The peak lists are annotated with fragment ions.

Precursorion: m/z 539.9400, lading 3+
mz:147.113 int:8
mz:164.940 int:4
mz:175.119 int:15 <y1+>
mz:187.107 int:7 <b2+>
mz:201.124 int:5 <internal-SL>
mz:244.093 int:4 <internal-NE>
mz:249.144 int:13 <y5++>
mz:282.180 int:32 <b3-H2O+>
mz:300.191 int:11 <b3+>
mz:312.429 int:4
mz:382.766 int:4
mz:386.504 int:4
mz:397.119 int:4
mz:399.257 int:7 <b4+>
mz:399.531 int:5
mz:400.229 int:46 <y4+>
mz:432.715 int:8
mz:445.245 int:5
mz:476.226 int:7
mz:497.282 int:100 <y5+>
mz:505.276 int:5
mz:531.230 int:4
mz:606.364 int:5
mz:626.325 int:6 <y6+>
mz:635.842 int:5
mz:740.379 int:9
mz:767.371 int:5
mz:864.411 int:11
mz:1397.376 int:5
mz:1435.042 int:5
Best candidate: VSLVYGQMNEPPGAR (99%)
Elemental formula: C70H112N20O22S
Calculated mass: 1616.7981 Da
Error: +0.1 ppm
Explained intensity: 69%
Cleavages seen: 7 of 14
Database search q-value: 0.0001
Species: Caenorhabditis elegans
Measured neutral mass: 1616.798 Da

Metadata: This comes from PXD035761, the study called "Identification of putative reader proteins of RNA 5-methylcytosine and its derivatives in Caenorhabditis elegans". organism=Caenorhabditis elegans. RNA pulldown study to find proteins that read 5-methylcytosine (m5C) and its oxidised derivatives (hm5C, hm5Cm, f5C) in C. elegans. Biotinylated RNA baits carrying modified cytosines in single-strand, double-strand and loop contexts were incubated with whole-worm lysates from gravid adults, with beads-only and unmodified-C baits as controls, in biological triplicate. Cleavage enzyme: trypsin. For these measurements the instrument was Q Exactive. The peak lists were processed by MaxQuant, which moves fragments of known charge to their 1+ m/z.